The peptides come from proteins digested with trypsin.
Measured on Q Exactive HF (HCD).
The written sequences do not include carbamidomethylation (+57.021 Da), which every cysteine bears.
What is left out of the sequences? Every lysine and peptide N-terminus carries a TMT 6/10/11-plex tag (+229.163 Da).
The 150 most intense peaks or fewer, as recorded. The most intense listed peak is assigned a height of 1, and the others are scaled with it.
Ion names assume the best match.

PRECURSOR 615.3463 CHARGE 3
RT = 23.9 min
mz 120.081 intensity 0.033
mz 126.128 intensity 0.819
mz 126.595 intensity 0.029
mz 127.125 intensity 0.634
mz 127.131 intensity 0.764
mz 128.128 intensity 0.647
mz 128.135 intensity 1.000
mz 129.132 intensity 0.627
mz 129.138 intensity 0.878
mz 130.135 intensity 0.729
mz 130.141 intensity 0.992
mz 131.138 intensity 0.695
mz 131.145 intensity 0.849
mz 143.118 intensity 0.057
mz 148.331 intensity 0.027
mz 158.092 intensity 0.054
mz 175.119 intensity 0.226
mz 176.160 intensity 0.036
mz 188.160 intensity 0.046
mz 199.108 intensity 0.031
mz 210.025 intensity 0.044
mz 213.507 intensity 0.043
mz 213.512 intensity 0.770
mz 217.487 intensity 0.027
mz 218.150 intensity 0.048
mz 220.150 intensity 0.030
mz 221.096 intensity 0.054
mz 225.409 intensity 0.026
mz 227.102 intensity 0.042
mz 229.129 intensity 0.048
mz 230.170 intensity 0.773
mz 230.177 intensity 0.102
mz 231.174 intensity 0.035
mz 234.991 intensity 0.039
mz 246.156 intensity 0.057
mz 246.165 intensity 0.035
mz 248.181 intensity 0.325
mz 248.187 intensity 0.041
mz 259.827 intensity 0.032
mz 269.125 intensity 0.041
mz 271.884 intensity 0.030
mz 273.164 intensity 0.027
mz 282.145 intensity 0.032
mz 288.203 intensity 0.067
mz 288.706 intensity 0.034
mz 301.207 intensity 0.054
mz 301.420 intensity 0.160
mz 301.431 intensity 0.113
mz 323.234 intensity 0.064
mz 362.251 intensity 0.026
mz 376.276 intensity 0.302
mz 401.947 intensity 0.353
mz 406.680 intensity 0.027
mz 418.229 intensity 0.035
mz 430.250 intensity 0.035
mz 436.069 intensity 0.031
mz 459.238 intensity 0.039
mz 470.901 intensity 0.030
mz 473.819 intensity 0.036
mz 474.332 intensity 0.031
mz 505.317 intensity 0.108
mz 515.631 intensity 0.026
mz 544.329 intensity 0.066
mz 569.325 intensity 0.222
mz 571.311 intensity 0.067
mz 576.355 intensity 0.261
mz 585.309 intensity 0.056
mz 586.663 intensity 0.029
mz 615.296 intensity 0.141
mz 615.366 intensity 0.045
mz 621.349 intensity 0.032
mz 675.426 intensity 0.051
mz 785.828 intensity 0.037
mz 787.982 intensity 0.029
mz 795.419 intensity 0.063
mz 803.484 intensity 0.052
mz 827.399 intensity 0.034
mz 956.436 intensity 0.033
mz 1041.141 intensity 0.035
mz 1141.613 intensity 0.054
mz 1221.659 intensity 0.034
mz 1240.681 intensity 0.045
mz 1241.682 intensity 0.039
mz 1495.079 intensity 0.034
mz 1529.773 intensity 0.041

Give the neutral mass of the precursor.
1843.017 Da, found by subtracting 1.00728 from the m/z and multiplying the difference by 3.

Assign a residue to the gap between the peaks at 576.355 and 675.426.
Gap of 99.071 observed, consistent with residue mass 99.068 for valine (V).

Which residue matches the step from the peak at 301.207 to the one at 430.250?
Here the gap is 129.043, a match for glutamate (E) with its residue mass of 129.043.

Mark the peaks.
reporter at 126.128 | reporter at 127.125 | reporter at 127.131 | reporter at 128.128 | reporter at 128.135 | reporter at 129.132 | reporter at 129.138 | reporter at 130.135 | reporter at 130.141 | reporter at 131.138 | reporter at 131.145 | cleaved tag at 230.170 | cleaved tag iso1 at 231.174 | b1 at 301.207 | y1 at 376.276 | b2 at 430.250 | y2 at 505.317 | b3-NH3 at 569.325 | y3 at 576.355 | b9²⁺ at 585.309 | y4 at 675.426 | b5-NH3 at 795.419 | y6 at 803.484 | y10-H2O at 1240.681 | y10-H2O iso1 at 1241.682

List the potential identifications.
1. AERPETQGAVAEK | very strong

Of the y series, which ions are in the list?
y1, y2, y3, y4 and y6.

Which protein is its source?
Ras and Rab interactor 1 (Rin1, Q921Q7), residues 693 to 705.

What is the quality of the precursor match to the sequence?
The mass error is -1.9 ppm, as the calculated m/z is 615.3475.